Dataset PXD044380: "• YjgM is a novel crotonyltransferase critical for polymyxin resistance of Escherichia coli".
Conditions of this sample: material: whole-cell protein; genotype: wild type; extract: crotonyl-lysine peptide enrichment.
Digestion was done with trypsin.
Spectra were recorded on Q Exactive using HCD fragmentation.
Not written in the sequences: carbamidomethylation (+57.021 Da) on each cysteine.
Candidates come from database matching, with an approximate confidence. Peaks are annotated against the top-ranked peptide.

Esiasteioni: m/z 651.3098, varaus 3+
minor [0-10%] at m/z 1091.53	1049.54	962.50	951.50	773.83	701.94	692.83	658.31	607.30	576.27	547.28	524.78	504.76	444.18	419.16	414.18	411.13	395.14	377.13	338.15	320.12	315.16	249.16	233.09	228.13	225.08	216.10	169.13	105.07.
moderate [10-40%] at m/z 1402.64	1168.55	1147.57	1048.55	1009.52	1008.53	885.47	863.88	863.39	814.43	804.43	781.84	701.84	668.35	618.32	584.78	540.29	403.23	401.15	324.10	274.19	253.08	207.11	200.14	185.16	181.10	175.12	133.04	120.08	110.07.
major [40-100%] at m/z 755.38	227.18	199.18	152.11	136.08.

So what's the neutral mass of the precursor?
1950.908 Da = 3 × (m/z − 1.00728).

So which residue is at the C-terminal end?
Arginine [R].

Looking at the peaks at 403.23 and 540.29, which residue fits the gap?
They sit 137.06 apart, and that matches histidine (H) (residue mass 137.06).

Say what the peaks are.
y1 +R = 175.12 | y2 +V = 274.19 | y3 +E = 403.23 | y4 +H = 540.29 | y5 +Q = 668.35 | y6 +S = 755.38 | y7 +K(+68.03) = 951.50 | y8 +G = 1008.53 | y8(2+) = 504.76 | y9 +C = 1168.55 | y9(2+) = 584.78 | y10(2+) +F = 658.31 | y11 +S = 1402.64 | y11(2+) = 701.84 | y12(2+) +C = 781.84 | y13(2+) +Y = 863.39 | b2 +LL = 227.18 | y9-NH3(2+) = 576.27 | y11-H2O(2+) = 692.83 | a2 = 199.18 | internal-SQ = 216.10 | internal-YC = 324.10 | internal-CSF-H2O = 377.13 | internal-CSF = 395.14 | internal-YCS = 411.13 | immonium H = 110.07 | immonium F = 120.08 | immonium C(cam) = 133.04 | immonium Y = 136.08

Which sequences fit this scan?
LLYCSFCGK(+68.03)SQHEVR, probability 99%

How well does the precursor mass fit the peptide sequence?
Calculated m/z 651.3100 implies an error of -0.2 ppm.

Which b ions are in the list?
b2.

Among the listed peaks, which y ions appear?
y1, y2, y3, y4, y5, y6, y7, y8, y9, y10, y11, y12 and y13.

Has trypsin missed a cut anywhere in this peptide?
The peptide contains none.